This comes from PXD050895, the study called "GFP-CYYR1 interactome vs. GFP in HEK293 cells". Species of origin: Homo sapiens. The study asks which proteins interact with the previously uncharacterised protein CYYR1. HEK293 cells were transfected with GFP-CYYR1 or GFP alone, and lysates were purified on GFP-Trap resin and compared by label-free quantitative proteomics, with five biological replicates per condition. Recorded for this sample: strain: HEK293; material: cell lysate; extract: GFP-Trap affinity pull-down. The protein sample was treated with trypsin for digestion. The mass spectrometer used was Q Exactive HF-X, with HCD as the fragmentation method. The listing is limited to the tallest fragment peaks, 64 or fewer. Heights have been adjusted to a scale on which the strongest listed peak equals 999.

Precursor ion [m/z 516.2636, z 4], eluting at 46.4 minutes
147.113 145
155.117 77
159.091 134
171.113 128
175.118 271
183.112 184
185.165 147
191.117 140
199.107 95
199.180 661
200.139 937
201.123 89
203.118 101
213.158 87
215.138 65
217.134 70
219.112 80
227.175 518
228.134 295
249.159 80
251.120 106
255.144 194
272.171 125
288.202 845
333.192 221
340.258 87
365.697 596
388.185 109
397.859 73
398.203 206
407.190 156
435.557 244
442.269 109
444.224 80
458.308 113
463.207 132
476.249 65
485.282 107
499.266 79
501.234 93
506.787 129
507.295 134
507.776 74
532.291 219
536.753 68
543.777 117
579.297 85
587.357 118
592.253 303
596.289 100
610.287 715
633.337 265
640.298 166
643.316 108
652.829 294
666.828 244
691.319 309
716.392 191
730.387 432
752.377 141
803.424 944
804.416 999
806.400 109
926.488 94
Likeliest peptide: FAKEFMDRHGIPTAQWK (99%)
Modified residues: none; Molecular formula: C95H140N26O24S; Calculated monoisotopic mass: 2061.0255 Da; Precursor error: -0.1 ppm; Bonds covered: 9 of 16; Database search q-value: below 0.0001; Organism: Homo sapiens; Order not fixed by the main ion series: F1-A2, K3-E4, F5-H9, A14-Q15
Annotated peaks:
m/z 147.113: y1
m/z 159.091: imm. W
m/z 191.117: a2
m/z 219.112: b2
m/z 333.192: y2
m/z 365.697: y6++
m/z 388.185: b9+++
m/z 398.203: PTAQ internal
m/z 407.190: b10+++
m/z 444.224: y3-NH3
m/z 476.249: b4
m/z 532.291: y4
m/z 610.287: b10++
m/z 633.337: y5
m/z 666.828: b11++
m/z 730.387: y6